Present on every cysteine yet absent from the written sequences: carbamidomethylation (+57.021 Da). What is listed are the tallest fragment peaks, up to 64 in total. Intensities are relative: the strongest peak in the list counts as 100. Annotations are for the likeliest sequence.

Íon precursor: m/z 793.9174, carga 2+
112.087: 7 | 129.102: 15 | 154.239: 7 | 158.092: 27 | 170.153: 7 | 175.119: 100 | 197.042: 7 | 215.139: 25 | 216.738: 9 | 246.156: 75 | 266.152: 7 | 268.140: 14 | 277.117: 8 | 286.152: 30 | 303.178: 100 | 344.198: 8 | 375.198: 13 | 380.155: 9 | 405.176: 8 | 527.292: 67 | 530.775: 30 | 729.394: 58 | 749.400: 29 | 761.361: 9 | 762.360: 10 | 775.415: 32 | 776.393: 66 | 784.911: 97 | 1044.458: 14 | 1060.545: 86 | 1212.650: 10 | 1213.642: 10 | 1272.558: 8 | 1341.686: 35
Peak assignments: [(175.119, "y1"), (246.156, "y2"), (375.198, "y3"), (1060.545, "y10"), (530.775, "y10^2"), (729.394, "y14^2"), (527.292, "b5"), (1212.650, "b12"), (1341.686, "b13"), (158.092, "y1-NH3"), (775.415, "b8-NH3"), (215.139, "a2"), (784.911, "precursor-H2O^2"), (266.152, "internal PPA"), (112.087, "imm. R-NH3")]
Assignment: ELGARPPAPPPEEAR (confidence 0.90)
PTMs: none; Theoretical neutral mass: 1585.8213 Da; Precursor error: -0.6 ppm; Share of listed intensity explained: 65%; Bond coverage: 5 of 14; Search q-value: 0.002; Protein: Cyclopropane-fatty-acyl-phospholipid synthase (cfa, Q0RHH6); Observed mass: 1585.820 Da; Order not shown by the fragments: L2-R5, P6-E12

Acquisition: The sample comes from Frankia alni ACN14a. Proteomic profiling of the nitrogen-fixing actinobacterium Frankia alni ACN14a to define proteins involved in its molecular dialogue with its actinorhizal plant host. Conditions of this sample: strain: ACN14a. Digested with trypsin. Instrument of acquisition: Q Exactive.